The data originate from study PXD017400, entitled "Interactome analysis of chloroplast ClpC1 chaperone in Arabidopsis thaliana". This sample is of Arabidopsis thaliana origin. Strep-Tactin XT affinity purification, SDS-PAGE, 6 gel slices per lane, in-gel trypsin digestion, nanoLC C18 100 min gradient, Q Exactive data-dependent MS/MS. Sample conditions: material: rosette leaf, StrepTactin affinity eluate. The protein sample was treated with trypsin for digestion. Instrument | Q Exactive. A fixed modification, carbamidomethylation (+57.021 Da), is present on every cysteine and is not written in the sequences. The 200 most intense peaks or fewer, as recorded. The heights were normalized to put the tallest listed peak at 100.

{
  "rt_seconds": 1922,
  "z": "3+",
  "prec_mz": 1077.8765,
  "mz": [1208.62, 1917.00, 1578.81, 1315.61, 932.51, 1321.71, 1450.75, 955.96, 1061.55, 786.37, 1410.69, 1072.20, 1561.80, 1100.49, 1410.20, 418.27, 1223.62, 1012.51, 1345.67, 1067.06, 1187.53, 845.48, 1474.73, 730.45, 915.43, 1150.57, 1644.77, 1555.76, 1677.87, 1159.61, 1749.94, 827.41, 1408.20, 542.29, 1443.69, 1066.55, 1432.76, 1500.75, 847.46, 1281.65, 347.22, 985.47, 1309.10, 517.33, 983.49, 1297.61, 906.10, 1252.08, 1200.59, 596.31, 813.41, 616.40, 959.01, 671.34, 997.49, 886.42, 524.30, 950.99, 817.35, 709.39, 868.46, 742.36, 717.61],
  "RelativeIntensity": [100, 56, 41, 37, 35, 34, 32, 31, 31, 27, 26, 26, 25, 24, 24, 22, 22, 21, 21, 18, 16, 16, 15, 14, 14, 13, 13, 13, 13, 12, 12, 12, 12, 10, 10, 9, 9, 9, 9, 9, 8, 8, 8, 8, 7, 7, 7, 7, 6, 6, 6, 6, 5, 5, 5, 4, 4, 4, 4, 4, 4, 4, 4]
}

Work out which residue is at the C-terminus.
That is lysine (K).

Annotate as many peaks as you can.
418.27 -> y4; 517.33 -> y5; 616.40 -> y6; 730.45 -> y7; 845.48 -> y8; 932.51 -> y9; 1061.55 -> y10; 1208.62 -> y11; 1321.71 -> y12; 1450.75 -> y13; 1578.81 -> y14; 1677.87 -> y15; 1917.00 -> y18; 959.01 -> y18 2+; 1066.55 -> y20 2+; 1159.61 -> y22 2+; 1223.62 -> y24 2+; 1345.67 -> y26 2+; 1410.20 -> y27 2+; 542.29 -> b5; 671.34 -> b6; 786.37 -> b7; 985.47 -> b10; 1100.49 -> b11; 1187.53 -> b12; 1315.61 -> b13; 742.36 -> b15 2+; 827.41 -> b17 2+; 955.96 -> b19 2+; 1012.51 -> b20 2+; 1150.57 -> b22 2+; 596.31 -> y11-NH3 2+; 1432.76 -> y13-H2O; 1561.80 -> y14-NH3; 1297.61 -> b13-H2O; 1072.20 -> precursor-NH3 3+

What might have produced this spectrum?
{"GNIKEEDGAADSKPAAVQEIFESN[Deamidated]NVVALSK": "95%"}

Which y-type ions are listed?
y4, y5, y6, y7, y8, y9, y10, y11, y12, y13, y14, y15, y18, y20, y22, y24, y26 and y27.